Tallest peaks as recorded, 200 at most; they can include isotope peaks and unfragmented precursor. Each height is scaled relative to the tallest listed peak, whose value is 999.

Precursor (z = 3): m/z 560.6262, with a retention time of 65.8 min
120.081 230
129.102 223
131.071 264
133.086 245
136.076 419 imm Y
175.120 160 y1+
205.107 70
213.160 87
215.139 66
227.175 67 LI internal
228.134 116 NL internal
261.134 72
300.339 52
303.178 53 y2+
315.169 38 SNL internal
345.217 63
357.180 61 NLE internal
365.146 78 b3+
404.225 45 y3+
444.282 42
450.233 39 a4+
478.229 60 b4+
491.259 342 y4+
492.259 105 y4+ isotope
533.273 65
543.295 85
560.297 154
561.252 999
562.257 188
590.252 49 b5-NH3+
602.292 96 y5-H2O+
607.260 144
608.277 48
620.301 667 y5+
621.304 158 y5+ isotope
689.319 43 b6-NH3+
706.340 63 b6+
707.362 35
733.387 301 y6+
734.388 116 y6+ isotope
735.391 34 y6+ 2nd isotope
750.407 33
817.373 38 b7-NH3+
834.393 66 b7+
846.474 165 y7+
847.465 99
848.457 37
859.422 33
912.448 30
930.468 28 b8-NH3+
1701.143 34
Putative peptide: YSNLEVQLIESTQR
Confidence: 0.99
Not ruled out: none
Modified residues: none | Calculated mass: 1678.8526 Da | Precursor mass error: +2.5 ppm | Explained intensity: 50% | Bond coverage: 10 of 13 | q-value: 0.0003 | Organism: Plasmodium falciparum | Residues the ladder does not order: Y1-N3, E5-V6

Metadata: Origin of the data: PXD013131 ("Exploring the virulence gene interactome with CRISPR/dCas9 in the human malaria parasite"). Biological source: Plasmodium falciparum 3D7. The sample: strain: 3D7. The protein sample was treated with trypsin for digestion. Tandem mass spectra were obtained on Q Exactive HF-X by means of HCD fragmentation.